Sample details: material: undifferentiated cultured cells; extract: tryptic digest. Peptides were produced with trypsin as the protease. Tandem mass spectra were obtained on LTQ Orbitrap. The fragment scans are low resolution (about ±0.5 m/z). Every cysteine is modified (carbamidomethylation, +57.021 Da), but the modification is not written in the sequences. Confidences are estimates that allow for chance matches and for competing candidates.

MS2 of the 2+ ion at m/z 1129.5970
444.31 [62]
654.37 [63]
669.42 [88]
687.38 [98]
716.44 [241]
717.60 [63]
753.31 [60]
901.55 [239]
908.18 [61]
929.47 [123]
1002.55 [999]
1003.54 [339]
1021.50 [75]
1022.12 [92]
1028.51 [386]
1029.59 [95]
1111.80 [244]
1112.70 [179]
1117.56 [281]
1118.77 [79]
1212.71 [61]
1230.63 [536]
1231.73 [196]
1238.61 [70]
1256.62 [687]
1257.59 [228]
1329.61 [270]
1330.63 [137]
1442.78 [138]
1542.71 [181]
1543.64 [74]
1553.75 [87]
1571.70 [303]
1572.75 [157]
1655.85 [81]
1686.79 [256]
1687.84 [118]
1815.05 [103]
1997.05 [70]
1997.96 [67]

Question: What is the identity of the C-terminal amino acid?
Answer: R, that is, arginine.

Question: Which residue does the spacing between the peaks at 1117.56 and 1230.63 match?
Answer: Here the gap is 113.07, a match for leucine or isoleucine (L/I) with its residue mass of 113.08.

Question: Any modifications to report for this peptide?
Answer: No, none to report.

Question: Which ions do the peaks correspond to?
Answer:
y6 716.44
y9 1002.55
y10 1117.56
y11 1230.63
y12 1329.61
y13 1442.78
y14 1571.70
y15 1686.79
y16 1815.05
y16^2 908.18
y18^2 1021.50
b4 444.31
b6 687.38
b8 929.47
b9 1028.51
b11 1256.62
b14 1542.71
b15 1655.85
b18 1997.05
y11-18 1212.71
y14-18 1553.75
b6-18 669.42
b11-18 1238.61
a8 901.55
y6 13C 717.60
y9 13C 1003.54
b9 13C 1029.59
y11 13C 1231.73
b11 13C 1257.59
y12 13C 1330.63
b14 13C 1543.64
y14 13C 1572.75
y15 13C 1687.84
b18 13C 1997.96

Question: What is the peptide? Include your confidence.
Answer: SEKVKDELVLDGNDIELVSR
Chance of being right: 0.99
Not ruled out: none found

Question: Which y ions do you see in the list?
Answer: y6, y9, y10, y11, y12, y13, y14, y15, y16 and y18.

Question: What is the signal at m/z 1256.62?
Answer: The m/z 1256.62 peak is b11, meaning the first 11 residues (SEKVKDELVLD), charge 1+.